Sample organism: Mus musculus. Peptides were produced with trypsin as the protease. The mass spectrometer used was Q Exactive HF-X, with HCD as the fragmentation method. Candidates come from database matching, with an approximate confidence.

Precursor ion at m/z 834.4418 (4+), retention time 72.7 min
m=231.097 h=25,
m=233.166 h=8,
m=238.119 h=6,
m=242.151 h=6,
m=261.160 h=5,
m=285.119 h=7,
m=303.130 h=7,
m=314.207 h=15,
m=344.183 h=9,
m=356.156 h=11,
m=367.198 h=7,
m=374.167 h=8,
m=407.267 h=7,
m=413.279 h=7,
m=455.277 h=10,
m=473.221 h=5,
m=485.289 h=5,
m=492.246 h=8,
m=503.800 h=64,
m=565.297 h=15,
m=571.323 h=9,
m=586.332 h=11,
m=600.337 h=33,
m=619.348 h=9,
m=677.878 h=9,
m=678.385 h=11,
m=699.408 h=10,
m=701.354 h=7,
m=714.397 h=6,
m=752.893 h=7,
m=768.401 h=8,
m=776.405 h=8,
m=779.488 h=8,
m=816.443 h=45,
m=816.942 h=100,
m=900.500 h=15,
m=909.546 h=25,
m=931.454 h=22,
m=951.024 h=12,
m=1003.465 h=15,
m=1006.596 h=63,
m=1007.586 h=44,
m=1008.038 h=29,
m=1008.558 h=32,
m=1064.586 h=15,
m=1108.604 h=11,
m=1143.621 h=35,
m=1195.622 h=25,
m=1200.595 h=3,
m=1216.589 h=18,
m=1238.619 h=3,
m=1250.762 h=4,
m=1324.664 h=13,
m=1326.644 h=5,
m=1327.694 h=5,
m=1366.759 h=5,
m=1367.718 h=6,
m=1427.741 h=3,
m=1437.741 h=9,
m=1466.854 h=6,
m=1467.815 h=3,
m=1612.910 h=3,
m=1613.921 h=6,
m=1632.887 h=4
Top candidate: FLNKSPDEPSTPGTVVSSPSISTPPIVPDIQK, 90%
Modifications: none
Elemental formula: C149H240N36O50
Monoisotopic mass: 3333.7344 Da
Intensity explained: 29%
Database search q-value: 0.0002
Protein: Pre-mRNA cleavage complex 2 protein Pcf11 (Pcf11, G3X9Z4)
Location: 165-196
Protein's organism: Mus musculus
Measured neutral mass: 3333.738 Da
Explained peaks: y5 at 600.34, y6 at 699.41, y8 at 909.55, y8^2 at 455.28, y9 at 1006.60, y9^2 at 503.80, b2 at 261.16, b8 at 931.45, b11 at 1216.59, b4-H2O at 485.29, a2 at 233.17, int. PPIV at 407.27, int. PPIVPD at 619.35